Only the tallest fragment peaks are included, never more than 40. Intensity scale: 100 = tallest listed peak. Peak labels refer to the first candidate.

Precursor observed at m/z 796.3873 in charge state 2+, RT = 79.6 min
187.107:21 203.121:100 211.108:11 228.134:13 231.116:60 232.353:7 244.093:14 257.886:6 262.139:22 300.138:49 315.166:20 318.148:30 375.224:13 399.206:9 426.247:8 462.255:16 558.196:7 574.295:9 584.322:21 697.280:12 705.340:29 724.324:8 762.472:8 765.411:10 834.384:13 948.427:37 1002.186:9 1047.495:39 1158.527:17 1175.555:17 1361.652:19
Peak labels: 262.139 is y2; 375.224 is y3; 462.255 is y4; 705.340 is y6; 834.384 is y7; 948.427 is y8; 1047.495 is y9; 1175.555 is y10; 1361.652 is y12; 231.116 is b2; 318.148 is b3; 1158.527 is y10-NH3; 300.138 is b3-H2O; 399.206 is b4-H2O; 203.121 is a2; 187.107 is internal VS; 228.134 is internal VQ; 244.093 is internal NE; 315.166 is internal SVQ
First choice: MVSVQVNENESIDK - high
Modifications: none; Precursor mass error: +2.6 ppm; Intensity explained: 83%; Backbone bonds with an ion: 10 of 13; Source protein: Small ribosomal subunit protein bS21 (rpsU, Q8KB70); Location: 1-14; Species: Chlorobaculum tepidum; Measured neutral mass: 1590.760 Da; Residues the ladder does not order: M1-V2, N9-E10, D13-K14

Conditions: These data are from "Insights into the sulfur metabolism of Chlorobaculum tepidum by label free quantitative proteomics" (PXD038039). The analysed material came from Chlorobaculum tepidum TLS. Experimental condition: material: whole cell lysate; time: 40 hours post incubation. The protease here was trypsin. Precursor fragmentation: HCD.